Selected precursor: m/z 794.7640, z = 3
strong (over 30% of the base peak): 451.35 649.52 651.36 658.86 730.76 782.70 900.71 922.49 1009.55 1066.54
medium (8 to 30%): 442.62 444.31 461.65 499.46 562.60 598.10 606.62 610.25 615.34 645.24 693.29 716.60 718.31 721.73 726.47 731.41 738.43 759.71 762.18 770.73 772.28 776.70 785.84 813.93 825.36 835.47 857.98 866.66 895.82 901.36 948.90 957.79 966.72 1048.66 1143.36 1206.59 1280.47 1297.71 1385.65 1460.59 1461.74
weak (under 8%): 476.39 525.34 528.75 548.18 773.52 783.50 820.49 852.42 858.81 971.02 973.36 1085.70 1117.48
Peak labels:
y1	451.35
b3	610.25
b10 2+	615.34
y11 2+	649.52
y3	651.36
b11 2+	658.86
y12 2+	693.29
b13 2+	730.76
y4	738.43
b15-H2O 2+	813.93
y5	825.36
b16 2+	866.66
y6	922.49
b18 2+	966.72
y18 2+	971.02
y7	1009.55
y8	1066.54
b8	1085.70
y11	1297.71
b13	1460.59
b13 iso1	1461.74
Likeliest peptide: (tmtpro)-HPASLTSSGSSGSPSSSIK(tmtpro) [0.99]
Chemical formula: C88[13C]14H170N24[15N]4O36; Calculated monoisotopic mass: 2381.2684 Da; Matched intensity: 46%; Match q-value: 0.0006; Protein match: Protein TANC1 (TANC1, Q9C0D5); Residues: 1656-1674; Protein's organism: Homo sapiens; Order not shown by the fragments: P2-A3, S4-S7, G9-S10, S17-I18

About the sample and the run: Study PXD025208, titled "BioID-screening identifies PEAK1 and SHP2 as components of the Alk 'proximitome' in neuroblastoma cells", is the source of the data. The sample under study is from Homo sapiens. Sample conditions: strain: neuroblastoma cell line expressing inducible ALK-BirA*; material: cells; extract: streptavidin pull-down of biotinylated proteins. Enzyme used for proteolysis: trypsin. Instrument: Orbitrap Fusion Lumos (fragmentation by CID). Fragment m/z values are accurate only to about 0.5.